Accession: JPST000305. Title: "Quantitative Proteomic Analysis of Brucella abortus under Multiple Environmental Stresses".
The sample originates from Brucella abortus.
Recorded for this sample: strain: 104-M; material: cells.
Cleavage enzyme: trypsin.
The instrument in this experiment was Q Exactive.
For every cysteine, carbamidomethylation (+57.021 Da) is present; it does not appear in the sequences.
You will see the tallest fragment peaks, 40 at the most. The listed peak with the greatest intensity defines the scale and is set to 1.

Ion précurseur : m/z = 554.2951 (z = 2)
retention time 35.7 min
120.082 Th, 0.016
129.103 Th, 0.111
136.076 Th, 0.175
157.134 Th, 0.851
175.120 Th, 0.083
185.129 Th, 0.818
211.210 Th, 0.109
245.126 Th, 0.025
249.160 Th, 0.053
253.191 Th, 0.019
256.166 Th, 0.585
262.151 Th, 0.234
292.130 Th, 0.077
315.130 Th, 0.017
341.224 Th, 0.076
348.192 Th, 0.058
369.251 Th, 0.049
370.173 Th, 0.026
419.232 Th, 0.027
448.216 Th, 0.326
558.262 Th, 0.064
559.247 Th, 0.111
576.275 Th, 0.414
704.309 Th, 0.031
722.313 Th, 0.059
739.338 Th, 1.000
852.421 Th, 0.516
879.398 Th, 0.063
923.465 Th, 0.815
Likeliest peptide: ALALYQGESR
Conf.: almost certain
Molecular formula: C48H78N14O16; Calculated mass: 1106.5720 Da; Error: +3.3 ppm; Matched intensity: 93%; Bonds covered: 7 of 9; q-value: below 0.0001; Source protein: Parvulin-like PPIase (BruAb1_1145, Q57D00); Protein's organism: Brucella abortus; Order taken from the database: A1-L2, G7-E8
Annotated peaks: 136.076 (imm Y), 157.134 (a2), 175.120 (y1), 185.129 (b2), 245.126 (y2-NH3), 256.166 (b3), 262.151 (y2), 292.130 (internal YQ), 315.130 (internal QGE), 348.192 (internal ALY), 369.251 (b4), 370.173 (y6^2), 448.216 (y4), 558.262 (y5-H2O), 559.247 (y5-NH3), 576.275 (y5), 722.313 (y6-NH3), 739.338 (y6), 852.421 (y7), 923.465 (y8)